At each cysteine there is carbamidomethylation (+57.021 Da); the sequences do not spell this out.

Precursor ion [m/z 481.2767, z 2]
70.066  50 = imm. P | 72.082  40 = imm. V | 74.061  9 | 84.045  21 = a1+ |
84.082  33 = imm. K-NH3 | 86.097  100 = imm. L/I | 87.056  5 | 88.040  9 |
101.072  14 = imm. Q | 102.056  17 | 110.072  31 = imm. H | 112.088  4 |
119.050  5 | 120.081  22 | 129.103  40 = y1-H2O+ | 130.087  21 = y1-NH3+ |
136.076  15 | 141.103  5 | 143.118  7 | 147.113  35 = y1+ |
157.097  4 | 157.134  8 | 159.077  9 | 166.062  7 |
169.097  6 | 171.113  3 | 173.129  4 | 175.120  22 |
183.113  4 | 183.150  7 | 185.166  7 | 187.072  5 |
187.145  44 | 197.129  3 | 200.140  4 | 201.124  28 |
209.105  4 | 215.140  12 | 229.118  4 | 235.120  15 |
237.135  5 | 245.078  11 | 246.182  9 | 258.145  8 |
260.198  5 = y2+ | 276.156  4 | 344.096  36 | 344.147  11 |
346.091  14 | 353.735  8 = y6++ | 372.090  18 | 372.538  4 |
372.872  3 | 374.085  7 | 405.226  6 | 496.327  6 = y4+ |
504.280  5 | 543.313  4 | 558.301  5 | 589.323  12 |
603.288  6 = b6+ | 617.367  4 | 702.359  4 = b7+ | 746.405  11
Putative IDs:
1) [-17.0265]-QGSPIHVLK (prob. 99%)
Modified residues: cyclisation to pyroglutamate on the N-terminus
Molecular formula: C44H72N12O12
Explained intensity: 47%
Bonds covered: 5 of 8
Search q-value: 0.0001
Source protein: Angio-associated migratory cell protein (AAMP, Q13685)
Residues the ladder does not order: Q1-S3, P4-I5

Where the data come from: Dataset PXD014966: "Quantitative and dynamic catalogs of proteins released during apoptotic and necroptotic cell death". Sample origin: Homo sapiens. Experimental condition: time: 7 h; method: label-free. Digestion was done with trypsin. Which fragmentation method? HCD.